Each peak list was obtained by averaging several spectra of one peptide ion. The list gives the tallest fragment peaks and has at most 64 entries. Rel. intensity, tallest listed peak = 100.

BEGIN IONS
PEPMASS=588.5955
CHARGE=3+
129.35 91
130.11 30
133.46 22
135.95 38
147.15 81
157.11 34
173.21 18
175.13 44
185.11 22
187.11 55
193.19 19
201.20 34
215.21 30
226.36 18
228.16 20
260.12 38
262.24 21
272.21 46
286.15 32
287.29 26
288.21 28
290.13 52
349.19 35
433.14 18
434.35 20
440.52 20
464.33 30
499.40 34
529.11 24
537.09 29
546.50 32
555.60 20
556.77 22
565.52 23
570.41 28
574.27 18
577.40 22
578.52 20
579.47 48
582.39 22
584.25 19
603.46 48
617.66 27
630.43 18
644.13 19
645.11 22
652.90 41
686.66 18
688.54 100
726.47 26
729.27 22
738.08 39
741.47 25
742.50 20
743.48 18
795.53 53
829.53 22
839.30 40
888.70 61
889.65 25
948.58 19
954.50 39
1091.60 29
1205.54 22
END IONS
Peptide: SSDVAVNHDIFDDSDK
Posterior probability: 0.99
Other candidates: none close
Mods: none; Chemical formula: C73H110N20O31; Calculated monoisotopic mass: 1762.7646 Da; Intensity explained: 38%; Residues the ladder does not order: D9-I10, F11-D12
Peak annotations: y1 147.15, b2-H2O 157.11, b2 175.13, y2 262.24, b3 290.13, y3 349.19, y4 464.33, y9++ 546.50, y10++ 603.46, y11++ 652.90, y12++ 688.54, y6 726.47, y13++ 738.08, y14++ 795.53, y7 or y15++ 839.30, y8 954.50, y9 1091.60, y10 1205.54

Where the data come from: Sample species: Zea mays. The fragmentation method was HCD. Low-resolution MS/MS; allow 0.5 m/z on fragment masses.